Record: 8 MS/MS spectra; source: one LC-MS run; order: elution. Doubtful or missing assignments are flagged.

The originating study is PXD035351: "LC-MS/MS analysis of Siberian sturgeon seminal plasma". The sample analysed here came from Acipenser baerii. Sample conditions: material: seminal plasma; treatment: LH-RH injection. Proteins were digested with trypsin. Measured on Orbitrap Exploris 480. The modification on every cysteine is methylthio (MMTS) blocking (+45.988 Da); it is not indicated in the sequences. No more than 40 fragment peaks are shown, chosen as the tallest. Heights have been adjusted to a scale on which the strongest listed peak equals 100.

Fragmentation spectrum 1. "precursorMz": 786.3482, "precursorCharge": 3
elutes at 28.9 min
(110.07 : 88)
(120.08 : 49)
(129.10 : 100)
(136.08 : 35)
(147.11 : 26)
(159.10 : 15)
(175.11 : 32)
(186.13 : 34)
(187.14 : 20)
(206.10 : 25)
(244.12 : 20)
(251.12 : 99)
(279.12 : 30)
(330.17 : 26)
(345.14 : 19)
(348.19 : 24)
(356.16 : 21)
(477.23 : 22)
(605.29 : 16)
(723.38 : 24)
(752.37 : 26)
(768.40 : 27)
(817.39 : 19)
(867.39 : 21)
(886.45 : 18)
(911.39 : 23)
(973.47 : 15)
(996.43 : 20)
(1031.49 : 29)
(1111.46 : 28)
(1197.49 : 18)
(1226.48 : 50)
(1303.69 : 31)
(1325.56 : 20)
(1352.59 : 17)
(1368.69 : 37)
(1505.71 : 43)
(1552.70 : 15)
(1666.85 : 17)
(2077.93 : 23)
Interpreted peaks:
y1+ +K	147.11
y3+ +SN	348.19
y4+ +E	477.23
y5+ +Q	605.29
y6+ +F	752.37
y7+ +D	867.39
y8+ +E	996.43
y9+ +D	1111.46
y10+ +D	1226.48
y11+ +V	1325.56
y16++	911.39
y19+ +AGK	2077.93
b2+ +MF	279.12
b10+	1031.49
a2+	251.12
int. GK	186.13
int. QES	345.14
immonium F	120.08
Rank 1: MFAGKPGEVNVDDEDFQESNK at M+1 (prob. 98%)
Modified residues: none | Bonds covered: 12 of 20 | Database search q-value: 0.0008

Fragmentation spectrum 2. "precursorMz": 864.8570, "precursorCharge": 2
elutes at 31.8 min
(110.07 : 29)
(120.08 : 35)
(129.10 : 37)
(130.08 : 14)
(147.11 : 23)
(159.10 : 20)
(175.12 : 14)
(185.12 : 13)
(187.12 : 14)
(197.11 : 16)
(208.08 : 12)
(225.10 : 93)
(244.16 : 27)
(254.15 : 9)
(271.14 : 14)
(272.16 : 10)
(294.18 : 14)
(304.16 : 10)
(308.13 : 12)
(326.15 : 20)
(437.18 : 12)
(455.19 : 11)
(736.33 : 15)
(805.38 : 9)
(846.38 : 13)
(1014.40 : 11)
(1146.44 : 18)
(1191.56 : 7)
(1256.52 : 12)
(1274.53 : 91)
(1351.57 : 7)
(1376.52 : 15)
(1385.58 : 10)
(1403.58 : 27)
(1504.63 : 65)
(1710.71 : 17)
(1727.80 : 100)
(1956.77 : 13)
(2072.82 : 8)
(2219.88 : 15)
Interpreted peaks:
y1+ +K	147.11
y2+ +F	294.18
y6+	736.33
y10+	1274.53
y11+ +E	1403.58
y12+ +T	1504.63
b2+ +SH	225.10
b3+ +T	326.15
b4+ +E	455.19
y10-H2O+	1256.52
y11-H2O+	1385.58
b3-H2O+	308.13
b4-H2O+	437.18
immonium H	110.07
immonium F	120.08
Rank 1: SHTEPYYDYEGAFK with a sodium ion in place of a proton (+21.982 Da) (unlocalised) (prob. 90%)

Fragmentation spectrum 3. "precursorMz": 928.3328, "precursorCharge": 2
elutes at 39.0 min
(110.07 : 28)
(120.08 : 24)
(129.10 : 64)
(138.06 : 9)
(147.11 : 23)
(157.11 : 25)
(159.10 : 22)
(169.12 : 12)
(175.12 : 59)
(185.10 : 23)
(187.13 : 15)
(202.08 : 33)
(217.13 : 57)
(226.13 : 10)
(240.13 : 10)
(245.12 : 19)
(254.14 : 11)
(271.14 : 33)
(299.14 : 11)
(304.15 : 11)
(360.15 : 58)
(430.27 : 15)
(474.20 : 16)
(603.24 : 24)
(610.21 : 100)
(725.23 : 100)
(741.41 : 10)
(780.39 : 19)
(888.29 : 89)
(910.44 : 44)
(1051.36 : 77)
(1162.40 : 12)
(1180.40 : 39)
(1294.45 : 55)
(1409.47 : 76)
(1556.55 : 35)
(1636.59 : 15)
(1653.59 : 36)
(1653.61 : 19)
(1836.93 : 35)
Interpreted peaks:
y1+ +R	175.12
y5+	610.21
y6+ +N[Deamidated]	725.23
y7+ +Y	888.29
y8+ +Y	1051.36
y9+ +E	1180.40
y10+ +N	1294.45
y11+ +D	1409.47
y12+ +F	1556.55
y13+ +P	1653.59
b2+ +SN	202.08
b3+ +P	299.14
y1-H2O+	157.11
y9-H2O+	1162.40
int. NPFD	474.20
immonium F	120.08
Rank 1: SNPFDNEYYN[Deamidated]GNCDR at M+1 (prob. 90%)
Modified residues: deamidation on N10 | Bonds covered: 10 of 14

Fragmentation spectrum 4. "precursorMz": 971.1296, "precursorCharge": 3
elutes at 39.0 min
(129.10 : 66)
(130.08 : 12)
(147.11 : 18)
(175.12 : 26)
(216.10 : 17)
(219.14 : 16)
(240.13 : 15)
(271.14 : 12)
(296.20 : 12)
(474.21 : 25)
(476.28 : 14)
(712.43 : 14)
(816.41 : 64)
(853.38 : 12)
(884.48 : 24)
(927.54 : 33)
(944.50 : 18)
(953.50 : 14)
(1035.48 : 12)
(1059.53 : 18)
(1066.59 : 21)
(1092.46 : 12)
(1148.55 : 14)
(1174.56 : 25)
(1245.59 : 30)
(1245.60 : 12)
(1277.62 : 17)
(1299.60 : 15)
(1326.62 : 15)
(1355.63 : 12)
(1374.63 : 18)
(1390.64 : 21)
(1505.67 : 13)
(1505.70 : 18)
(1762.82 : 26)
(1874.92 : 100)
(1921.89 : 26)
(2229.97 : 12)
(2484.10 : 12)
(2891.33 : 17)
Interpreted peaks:
y1+ +K	147.11
y7+	816.41
y8+ +K	944.50
y9+ +D	1059.53
y10+ +D	1174.56
y11+ +A	1245.59
y12+ +E	1374.63
y13+ +M	1505.67
y15+ +EK	1762.82
b6+	712.43
b8+ +GD	884.48
y1-H2O+	129.10
b3-H2O+	296.20
Rank 1: LSIIERGDCIEKMEADDKPQDLSEK at M+3 (prob. 90%)
Modified residues: only the fixed ones | Bonds covered: 11 of 24 | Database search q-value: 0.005

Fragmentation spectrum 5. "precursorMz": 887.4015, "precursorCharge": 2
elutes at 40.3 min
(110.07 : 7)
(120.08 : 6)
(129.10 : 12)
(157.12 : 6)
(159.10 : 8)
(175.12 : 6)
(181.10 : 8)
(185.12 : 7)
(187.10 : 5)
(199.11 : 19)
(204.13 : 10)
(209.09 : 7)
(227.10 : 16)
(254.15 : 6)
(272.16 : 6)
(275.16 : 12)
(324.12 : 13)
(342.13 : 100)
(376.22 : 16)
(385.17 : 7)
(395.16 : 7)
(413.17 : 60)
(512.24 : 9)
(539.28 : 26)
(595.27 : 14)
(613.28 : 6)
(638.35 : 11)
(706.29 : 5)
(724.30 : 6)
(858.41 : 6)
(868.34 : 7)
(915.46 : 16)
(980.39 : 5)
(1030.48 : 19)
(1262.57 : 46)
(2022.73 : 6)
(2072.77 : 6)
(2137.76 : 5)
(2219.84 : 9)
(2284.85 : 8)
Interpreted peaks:
y2+ +GK	204.13
y4+ +TA	376.22
y5+ +Y	539.28
y6+ +V	638.35
y9+ +GGY	915.46
y10+ +D	1030.48
y12+ +TM	1262.57
b2+ +[Delta:H(2)C(2)]-EA	227.10
b3+ +D	342.13
b4+ +A	413.17
b5+ +V	512.24
b6+ +T	613.28
y1-H2O+	129.10
b2-H2O+	209.09
b3-H2O+	324.12
b4-H2O+	395.16
b6-H2O+	595.27
a2+	199.11
a4+	385.17
Rank 1: [Delta:H(2)C(2)]-EADAVTMDGGYVYTAGK (prob. 85%)
Modified residues: an acetaldehyde adduct on the N-terminus | Precursor error: -2.4 ppm | Bonds covered: 11 of 16 | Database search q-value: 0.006

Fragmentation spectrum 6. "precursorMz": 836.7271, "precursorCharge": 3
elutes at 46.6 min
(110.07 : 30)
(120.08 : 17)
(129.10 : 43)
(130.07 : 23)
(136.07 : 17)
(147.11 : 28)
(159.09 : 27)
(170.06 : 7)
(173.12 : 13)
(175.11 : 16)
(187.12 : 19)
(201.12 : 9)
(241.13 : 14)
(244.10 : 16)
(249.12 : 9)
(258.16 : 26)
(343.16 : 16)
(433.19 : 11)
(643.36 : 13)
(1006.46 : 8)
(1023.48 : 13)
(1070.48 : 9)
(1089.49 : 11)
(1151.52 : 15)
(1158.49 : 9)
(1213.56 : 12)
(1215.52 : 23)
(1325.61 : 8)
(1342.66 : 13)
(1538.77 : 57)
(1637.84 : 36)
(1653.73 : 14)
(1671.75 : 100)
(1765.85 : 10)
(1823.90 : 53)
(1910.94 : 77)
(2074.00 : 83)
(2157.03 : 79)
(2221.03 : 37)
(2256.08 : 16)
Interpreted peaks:
y10+	1089.49
y12+ +PR	1342.66
y14+ +PV	1538.77
y15+ +V	1637.84
y17+ +GE	1823.90
y18+ +S	1910.94
y19+ +Y	2074.00
y20+ +M[Oxidation]	2221.03
b3+ +WVM[Oxidation]	433.19
y20-CH4SO+	2157.03
immonium Y	136.07
immonium W	159.09
Rank 1: WVM[Oxidation]YSGEVPVPRPGACINNQAR at M+2 (prob. 65%); or W[Oxidation]VMYSGEVPVPRPGACINNQAR at M+2 (prob. 10%)

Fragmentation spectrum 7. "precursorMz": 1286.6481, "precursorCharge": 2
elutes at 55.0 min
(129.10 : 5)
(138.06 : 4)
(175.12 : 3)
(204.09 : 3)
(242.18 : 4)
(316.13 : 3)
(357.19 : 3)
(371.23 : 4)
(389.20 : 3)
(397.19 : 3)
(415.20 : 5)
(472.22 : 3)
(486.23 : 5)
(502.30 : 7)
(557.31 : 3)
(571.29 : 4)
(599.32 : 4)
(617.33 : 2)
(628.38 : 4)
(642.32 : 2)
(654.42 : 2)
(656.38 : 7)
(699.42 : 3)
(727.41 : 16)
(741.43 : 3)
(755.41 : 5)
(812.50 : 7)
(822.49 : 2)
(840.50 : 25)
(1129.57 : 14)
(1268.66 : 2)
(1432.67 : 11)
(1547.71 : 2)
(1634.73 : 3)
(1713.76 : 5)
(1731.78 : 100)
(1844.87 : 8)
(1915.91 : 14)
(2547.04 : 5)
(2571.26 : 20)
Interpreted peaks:
y1+ +R	175.12
y4+ +EVV	502.30
y5+ +D	617.33
y9+	1129.57
y12+ +SSE	1432.67
y14+ +SD	1634.73
y15+ +P	1731.78
y16+ +I	1844.87
y17+ +A	1915.91
b3+ +LKE	371.23
b4+ +W	557.31
b5+ +V	656.38
b6+ +A	727.41
b7+ +I	840.50
y5-H2O+	599.32
y15-H2O+	1713.76
b7-H2O+	822.49
a6+	699.42
a7+	812.50
precursor+	2571.26
int. EW	316.13
int. WVA	357.19
int. EWV-H2O	397.19
int. EWV	415.20
int. EWVA	486.23
Rank 1: LKEWVAIPSDSSEPQTWDEVVR at M+1 (prob. 99%)
Modified residues: none | Bonds covered: 11 of 21 | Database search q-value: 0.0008

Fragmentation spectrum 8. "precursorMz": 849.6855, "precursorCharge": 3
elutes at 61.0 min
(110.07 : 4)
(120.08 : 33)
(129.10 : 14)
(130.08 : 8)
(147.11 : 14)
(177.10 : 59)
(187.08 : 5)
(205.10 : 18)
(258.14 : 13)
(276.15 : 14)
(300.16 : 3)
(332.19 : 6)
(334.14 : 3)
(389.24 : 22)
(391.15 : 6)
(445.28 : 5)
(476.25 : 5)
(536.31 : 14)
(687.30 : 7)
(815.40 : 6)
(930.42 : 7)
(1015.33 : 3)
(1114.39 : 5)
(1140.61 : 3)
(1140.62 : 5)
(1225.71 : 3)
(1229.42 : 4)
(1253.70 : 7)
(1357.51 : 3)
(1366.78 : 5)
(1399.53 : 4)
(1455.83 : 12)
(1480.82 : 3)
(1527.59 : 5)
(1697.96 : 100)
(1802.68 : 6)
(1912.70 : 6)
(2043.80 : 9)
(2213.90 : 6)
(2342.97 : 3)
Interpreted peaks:
y1+ +K	147.11
y2+ +E	276.15
y3+ +L	389.24
y4+ +F	536.31
y18+	2213.90
b3+ +FEG	334.14
y2-H2O+	258.14
int. EGI	300.16
immonium H	110.07
immonium F	120.08
Rank 1: FEGILQSCCHDAHIDTCFLEK (prob. 80%)